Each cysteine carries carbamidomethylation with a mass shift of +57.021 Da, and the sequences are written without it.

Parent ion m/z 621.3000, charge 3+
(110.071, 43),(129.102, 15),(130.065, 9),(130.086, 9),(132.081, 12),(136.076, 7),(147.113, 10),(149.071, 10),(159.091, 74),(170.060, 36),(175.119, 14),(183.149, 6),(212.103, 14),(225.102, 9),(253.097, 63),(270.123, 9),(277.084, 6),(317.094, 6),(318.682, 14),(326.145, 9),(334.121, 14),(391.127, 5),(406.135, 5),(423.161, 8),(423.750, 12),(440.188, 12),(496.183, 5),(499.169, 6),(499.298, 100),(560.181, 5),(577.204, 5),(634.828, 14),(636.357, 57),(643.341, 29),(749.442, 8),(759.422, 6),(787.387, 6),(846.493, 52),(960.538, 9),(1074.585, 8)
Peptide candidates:
#1 WM(+15.99)ENPNNNPIHPNLR, probability 99%
Theoretical neutral mass: 1860.8690 Da | Backbone bonds with an ion: 9 of 14 | Taxon: Homo sapiens | Observed mass: 1860.878 Da | Residues the ladder does not order: W1-M2, E3-N4, P5-N6, P12-L14
Annotation:
110.071	imm(H)
159.091	imm(W)
175.119	y_1
212.103	internal-NP
270.123	b_2-CH4SO
277.084	internal-M(+15.99)E
318.682	y_5 2+
326.145	internal-NPN
334.121	b_2
391.127	internal-M(+15.99)EN
423.750	y_7 2+
440.188	internal-NPNN
499.298	y_4
560.181	b_4-NH3
577.204	b_4
634.828	y_11-NH3 2+
636.357	y_5
643.341	y_11 2+
749.442	y_6
846.493	y_7
960.538	y_8
1074.585	y_9

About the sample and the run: Sample species: Homo sapiens. Fragmented by HCD.